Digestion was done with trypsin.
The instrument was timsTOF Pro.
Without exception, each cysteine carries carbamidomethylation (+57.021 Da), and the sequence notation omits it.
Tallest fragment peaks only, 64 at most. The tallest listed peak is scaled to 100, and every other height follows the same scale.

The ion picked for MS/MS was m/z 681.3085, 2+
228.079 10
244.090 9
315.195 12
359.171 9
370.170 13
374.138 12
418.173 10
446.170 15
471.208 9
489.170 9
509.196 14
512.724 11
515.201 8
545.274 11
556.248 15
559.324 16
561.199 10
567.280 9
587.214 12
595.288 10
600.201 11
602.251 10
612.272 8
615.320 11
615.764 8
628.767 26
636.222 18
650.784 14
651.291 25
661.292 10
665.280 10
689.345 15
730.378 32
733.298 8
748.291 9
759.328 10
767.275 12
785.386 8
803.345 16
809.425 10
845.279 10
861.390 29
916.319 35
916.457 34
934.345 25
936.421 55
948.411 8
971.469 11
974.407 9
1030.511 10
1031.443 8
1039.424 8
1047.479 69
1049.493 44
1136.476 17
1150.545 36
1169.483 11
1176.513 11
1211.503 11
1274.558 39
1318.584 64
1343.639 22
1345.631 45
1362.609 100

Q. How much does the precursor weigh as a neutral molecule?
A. Result 1360.602 Da; calc: (m/z − 1.00728) × 2.

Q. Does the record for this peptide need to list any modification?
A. None to report.

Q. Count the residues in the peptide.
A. 14 amino acid residues.

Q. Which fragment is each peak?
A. {"559.324": "y5", "730.378": "y7 +GN", "916.457": "y9 +DA", "1047.479": "y10 +M", "244.090": "b3 +ADG", "446.170": "b5 +AM", "561.199": "b6 +D", "934.345": "b10", "916.319": "b10-H2O", "418.173": "a5", "359.171": "internal NML"}

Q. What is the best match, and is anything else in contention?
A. ADGAMDAGNMLKPA [99%]

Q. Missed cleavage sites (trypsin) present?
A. The peptide contains none.

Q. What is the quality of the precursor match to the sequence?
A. Calculation gives m/z 681.3130, hence an error of -6.7 ppm.